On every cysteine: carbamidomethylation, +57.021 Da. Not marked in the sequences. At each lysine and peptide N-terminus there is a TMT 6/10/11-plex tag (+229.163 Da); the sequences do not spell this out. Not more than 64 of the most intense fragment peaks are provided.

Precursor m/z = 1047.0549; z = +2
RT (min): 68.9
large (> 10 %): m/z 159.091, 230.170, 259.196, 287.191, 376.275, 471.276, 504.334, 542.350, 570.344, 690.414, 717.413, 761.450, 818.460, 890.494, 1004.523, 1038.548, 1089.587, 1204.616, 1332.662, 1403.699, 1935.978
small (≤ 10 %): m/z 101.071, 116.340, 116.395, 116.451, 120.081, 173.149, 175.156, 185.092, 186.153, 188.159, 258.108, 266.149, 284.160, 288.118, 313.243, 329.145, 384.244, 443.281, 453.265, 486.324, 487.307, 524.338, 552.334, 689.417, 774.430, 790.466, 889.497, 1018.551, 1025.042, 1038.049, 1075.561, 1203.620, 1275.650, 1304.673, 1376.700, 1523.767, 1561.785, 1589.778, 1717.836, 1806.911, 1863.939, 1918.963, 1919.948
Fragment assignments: 230.170 intact tag, 376.275 y1, 1004.523 b8, 504.334 y2, 570.344 b4, 287.191 b1, 542.350 a4, 690.414 y3, 471.276 b3, 761.450 y4, 717.413 b5, 1089.587 y7, 890.494 y5, 1403.699 b12, 818.460 b6, 1204.616 y8, 1332.662 b11, 159.091 imm W, 259.196 a1, 1038.548 parent-NH3²⁺, 1523.767 y11, 1075.561 b9, 689.417 a5, 889.497 b7, 443.281 a3, 1203.620 b10, 1376.700 y10, 487.307 y2-NH3, 1038.049 parent-H2O²⁺, 1275.650 y9, 1589.778 b13, 1018.551 y6, 1717.836 b14, 790.466 a6, 185.092 internal PS, 329.145 internal AQE, 552.334 b4-H2O, 266.149 internal PSV-H2O, 101.071 imm Q, 258.108 internal QE, 1806.911 y14, 384.244 b2, 120.081 imm F, 453.265 b3-H2O, 284.160 internal PSV, 1304.673 a11, 486.324 y2-H2O, 288.118 internal TAD, 1561.785 a13
Assignment: GPSVFTADAQEAWQK
Confidence: confident
Theoretical neutral mass: 2092.0995 Da
Share of listed intensity explained: 90%
Protein match: Hemoglobin subunit epsilon 1 (HBE1, A0A669DNM1)
Residues: 120-134
Organism: Oreochromis niloticus
Precursor neutral mass: 2092.095 Da
Termini: one end was not made by the enzyme
Stretches of unproven order: none

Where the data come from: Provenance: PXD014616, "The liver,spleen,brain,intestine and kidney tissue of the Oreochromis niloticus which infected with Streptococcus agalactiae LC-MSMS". Sample from Oreochromis niloticus niloticus. Conditions of this sample: fraction: 10. Digestion of the proteins employed trypsin. Spectra were acquired by HCD fragmentation; the instrument was Q Exactive.